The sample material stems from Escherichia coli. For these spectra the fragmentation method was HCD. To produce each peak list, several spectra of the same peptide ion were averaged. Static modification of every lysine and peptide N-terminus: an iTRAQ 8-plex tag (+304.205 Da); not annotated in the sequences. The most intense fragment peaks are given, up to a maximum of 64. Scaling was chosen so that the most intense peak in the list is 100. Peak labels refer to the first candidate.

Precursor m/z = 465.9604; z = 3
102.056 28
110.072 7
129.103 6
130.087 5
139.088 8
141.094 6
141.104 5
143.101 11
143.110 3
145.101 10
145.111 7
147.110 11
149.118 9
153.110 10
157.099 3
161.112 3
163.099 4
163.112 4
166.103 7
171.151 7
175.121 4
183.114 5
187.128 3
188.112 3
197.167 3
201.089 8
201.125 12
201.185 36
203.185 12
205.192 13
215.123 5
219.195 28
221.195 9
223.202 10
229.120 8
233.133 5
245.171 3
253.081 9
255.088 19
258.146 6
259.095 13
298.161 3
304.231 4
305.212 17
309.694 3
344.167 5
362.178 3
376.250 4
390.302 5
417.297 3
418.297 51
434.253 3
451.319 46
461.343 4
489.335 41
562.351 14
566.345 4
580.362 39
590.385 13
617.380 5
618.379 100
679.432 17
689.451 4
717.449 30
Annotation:
ion	m/z
y1	451.319
y2	580.362
y3	679.432
b1	418.297
b2	489.335
b3	618.379
b4	717.449
y2-H2O	562.351
a1	390.302
a2	461.343
a3	590.385
a4	689.451
internal AE	201.089
internal EV-CO	201.125
internal EV	229.120
immonium E	102.056
intact tag	305.212
Ranking:
1. LAEVVEK (prob. 99%)
Modified residues: only the fixed ones; Elemental formula: C49[13C]14H110N14[15N]2O18; Calculated monoisotopic mass: 1394.8594 Da; Explained intensity: 56%; Bond coverage: 6 of 6; Residues the ladder does not order: none